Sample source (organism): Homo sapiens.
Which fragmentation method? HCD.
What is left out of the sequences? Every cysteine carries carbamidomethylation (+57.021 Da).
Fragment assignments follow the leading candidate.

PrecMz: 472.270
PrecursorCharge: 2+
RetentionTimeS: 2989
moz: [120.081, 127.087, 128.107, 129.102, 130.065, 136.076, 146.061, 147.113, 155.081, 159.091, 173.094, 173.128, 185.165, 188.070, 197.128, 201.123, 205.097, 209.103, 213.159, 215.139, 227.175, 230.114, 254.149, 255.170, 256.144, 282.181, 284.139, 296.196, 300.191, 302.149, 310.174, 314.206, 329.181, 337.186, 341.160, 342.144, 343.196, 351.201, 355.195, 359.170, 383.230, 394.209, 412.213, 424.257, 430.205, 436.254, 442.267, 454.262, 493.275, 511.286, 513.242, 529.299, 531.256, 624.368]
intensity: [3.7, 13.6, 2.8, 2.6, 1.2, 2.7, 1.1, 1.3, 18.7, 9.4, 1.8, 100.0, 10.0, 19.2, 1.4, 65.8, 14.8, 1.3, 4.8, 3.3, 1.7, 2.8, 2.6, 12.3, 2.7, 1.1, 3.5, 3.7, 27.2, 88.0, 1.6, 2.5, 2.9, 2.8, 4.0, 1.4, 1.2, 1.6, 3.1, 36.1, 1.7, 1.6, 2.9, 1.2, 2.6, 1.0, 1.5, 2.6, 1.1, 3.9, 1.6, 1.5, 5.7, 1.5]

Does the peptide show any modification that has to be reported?
Modifications to report: none.

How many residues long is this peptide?
9 residues long.

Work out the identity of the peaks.
m/z 205.10: y1 +W
m/z 302.15: y2 +P
m/z 359.17: y3 +G
m/z 430.21: y4 +A
m/z 531.26: y5 +T
m/z 201.12: b2 +SL
m/z 300.19: b3 +V
m/z 284.14: y2-H2O
m/z 341.16: y3-H2O
m/z 513.24: y5-H2O
m/z 282.18: b3-H2O
m/z 624.37: b7-H2O
m/z 173.13: a2
m/z 127.09: internal-GP-CO
m/z 155.08: internal-GP
m/z 185.17: internal-LV-CO
m/z 197.13: internal-IT-H2O
m/z 213.16: internal-LV
m/z 215.14: internal-IT
m/z 230.11: internal-TAG
m/z 296.20: internal-VIT-H2O
m/z 314.21: internal-VIT
m/z 343.20: internal-ITAG
m/z 159.09: imm W

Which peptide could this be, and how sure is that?
1) SLVITAGPW, probability 90%

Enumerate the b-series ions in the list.
b2 and b3.

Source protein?
Peroxisomal sarcosine oxidase (PIPOX, Q9P0Z9), residues 197 to 205.

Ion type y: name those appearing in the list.
y1, y2, y3, y4 and y5.